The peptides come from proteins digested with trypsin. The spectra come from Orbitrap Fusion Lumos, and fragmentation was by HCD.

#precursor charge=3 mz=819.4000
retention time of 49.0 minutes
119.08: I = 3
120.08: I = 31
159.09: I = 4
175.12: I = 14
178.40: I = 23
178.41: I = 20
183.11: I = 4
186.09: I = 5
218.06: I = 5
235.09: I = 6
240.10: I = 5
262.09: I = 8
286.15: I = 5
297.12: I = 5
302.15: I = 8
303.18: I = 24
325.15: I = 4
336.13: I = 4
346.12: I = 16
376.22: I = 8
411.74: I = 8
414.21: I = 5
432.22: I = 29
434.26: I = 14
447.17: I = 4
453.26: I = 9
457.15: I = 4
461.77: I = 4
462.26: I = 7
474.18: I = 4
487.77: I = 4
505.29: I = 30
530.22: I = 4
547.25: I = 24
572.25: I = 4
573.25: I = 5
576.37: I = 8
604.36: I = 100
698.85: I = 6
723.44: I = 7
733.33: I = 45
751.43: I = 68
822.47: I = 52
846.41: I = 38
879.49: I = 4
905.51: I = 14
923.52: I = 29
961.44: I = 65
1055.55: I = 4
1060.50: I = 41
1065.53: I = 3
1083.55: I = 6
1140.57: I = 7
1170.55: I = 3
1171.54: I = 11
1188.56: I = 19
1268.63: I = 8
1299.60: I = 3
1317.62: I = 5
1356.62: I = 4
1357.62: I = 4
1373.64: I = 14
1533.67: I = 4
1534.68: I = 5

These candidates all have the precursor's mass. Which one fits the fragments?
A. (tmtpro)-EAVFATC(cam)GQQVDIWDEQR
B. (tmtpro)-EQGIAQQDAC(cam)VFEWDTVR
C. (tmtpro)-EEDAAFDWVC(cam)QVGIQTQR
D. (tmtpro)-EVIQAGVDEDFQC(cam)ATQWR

Answer: A
Totals of matched b and y ions: 20 for A, 2 for B, 3 for C and 2 for D.

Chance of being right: 99%
Fragment matches:
- 120.08: imm. F
- 159.09: imm. W
- 175.12: y1
- 186.09: int GQ
- 218.06: int C(cam)G
- 262.09: int TC(cam)
- 286.15: y2-NH3
- 303.18: y2
- 346.12: int C(cam)GQ
- 414.21: y3-H2O
- 432.22: y3
- 434.26: b1
- 447.17: int TC(cam)GQ
- 474.18: int C(cam)GQQ
- 505.29: b2
- 530.22: y4-NH3
- 547.25: y4
- 576.37: a3
- 604.36: b3
- 723.44: a4
- 733.33: y5
- 751.43: b4
- 822.47: b5
- 846.41: y6
- 905.51: b6-H2O
- 923.52: b6
- 961.44: y7
- 1055.55: a7
- 1060.50: y8
- 1065.53: b7-H2O
- 1083.55: b7
- 1140.57: b8
- 1170.55: y9-H2O
- 1171.54: y9-NH3
- 1188.56: y9
- 1268.63: b9
- 1299.60: y10-NH3
- 1356.62: y11-NH3
- 1357.62: y11-NH3 13C
- 1373.64: y11
- 1533.67: y12
- 1534.68: y12 13C